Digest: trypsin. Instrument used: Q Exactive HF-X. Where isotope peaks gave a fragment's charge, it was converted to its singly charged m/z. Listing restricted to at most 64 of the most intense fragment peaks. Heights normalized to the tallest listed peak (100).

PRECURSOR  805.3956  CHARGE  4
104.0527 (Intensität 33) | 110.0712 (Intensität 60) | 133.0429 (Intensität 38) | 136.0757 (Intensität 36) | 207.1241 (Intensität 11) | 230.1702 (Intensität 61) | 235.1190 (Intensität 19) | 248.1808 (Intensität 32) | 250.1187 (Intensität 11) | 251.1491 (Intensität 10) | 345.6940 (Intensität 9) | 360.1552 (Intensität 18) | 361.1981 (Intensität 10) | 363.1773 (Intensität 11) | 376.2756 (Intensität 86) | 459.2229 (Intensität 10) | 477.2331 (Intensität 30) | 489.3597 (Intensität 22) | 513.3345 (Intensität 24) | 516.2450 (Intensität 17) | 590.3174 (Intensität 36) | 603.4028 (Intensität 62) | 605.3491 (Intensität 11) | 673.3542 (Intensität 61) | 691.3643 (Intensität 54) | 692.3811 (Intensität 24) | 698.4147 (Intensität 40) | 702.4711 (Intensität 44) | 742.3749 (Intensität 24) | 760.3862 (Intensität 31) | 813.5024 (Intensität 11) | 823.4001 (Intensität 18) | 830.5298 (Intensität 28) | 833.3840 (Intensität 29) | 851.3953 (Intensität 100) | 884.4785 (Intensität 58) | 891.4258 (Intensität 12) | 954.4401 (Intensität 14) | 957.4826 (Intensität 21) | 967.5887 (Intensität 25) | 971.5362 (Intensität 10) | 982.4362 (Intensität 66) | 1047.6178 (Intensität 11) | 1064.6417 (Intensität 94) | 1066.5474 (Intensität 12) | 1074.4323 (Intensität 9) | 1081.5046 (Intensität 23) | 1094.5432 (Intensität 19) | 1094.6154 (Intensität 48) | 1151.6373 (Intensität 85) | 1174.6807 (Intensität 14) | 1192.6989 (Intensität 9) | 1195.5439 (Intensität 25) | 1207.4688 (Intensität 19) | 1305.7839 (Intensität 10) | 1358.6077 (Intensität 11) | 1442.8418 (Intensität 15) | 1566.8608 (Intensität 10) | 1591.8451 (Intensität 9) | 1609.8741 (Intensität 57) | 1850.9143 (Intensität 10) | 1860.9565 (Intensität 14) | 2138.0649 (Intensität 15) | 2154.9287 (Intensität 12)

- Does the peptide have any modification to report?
  Yes, a TMT 6/10/11-plex tag on the N-terminus, carbamidomethylation on C2, carbamidomethylation on C5, carbamidomethylation on C10 and a TMT 6/10/11-plex tag on K22.

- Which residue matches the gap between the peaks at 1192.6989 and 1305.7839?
  Here the gap is 113.0850, a match for leucine or isoleucine (L/I) with its residue mass of 113.0841.

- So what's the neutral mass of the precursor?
  3217.553 Da, from (m/z − 1.00728) × 4.

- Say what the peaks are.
  104.0527 [imm M], 110.0712 [imm H], 133.0429 [imm C(cam)], 136.0757 [imm Y], 207.1241 [internal-PH-CO], 230.1702 [cleaved tag], 235.1190 [internal-PH], 251.1491 [internal-HL], 363.1773 [internal-QPH], 376.2756 [y1], 459.2229 [b2-H2O], 477.2331 [b2], 489.3597 [y2], 590.3174 [b3], 603.4028 [y3], 673.3542 [b4-H2O], 691.3643 [b4], 702.4711 [y4], 813.5024 [y5-NH3], 823.4001 [a5], 830.5298 [y5], 833.3840 [b5-H2O], 851.3953 [b5], 954.4401 [a6], 967.5887 [y6], 982.4362 [b6], 1047.6178 [y7-NH3], 1064.6417 [y7], 1081.5046 [b7], 1192.6989 [y8], 1195.5439 [b8], 1305.7839 [y9], 1358.6077 [b9], 1442.8418 [y10], 1860.9565 [y13], 2138.0649 [y15], 2154.9287 [b15]

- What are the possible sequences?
  (tmt)-SC(cam)LTC(cam)MVNYC(cam)EEHLQPHQVNIK(tmt)
Conf.: 99%